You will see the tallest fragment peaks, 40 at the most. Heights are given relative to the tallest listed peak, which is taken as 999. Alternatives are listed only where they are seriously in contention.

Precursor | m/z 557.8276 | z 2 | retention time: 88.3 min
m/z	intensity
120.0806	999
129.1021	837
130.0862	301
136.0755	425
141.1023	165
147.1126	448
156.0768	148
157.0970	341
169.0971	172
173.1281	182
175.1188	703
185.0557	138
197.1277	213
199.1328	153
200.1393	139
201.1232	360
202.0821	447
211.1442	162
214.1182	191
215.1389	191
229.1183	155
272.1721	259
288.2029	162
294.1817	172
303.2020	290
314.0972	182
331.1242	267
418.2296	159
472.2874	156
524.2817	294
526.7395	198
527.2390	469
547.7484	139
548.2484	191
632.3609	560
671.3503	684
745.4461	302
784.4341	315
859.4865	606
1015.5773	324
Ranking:
#1 VGVNLTLDGVK (0.99)
Elemental formula: C49H87N13O16 | Share of listed intensity explained: 33% | Bonds covered: 8 of 10 | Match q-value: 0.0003 | Taxon: Homo sapiens | Observed mass: 1113.641 Da | Peptide ends: one end was not made by the enzyme | Order not shown by the fragments: T6-L7, G9-V10
Fragment annotation: {"a2": 129.1021, "y1-NH3": 130.0862, "y1": 147.1126, "b2": 157.0970, "y3": 303.2020, "y4": 418.2296, "y6": 632.3609, "y7": 745.4461, "y8": 859.4865, "y10": 1015.5773}

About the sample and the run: Organism of origin: Homo sapiens. Sample conditions: strain: MOLM-14; material: cells; genotype: NRAS G12C; extract: multiplexed kinase inhibitor bead enrichment. Proteins were subjected to digestion with trypsin. MS instrument: Q Exactive HF | fragmentation: HCD.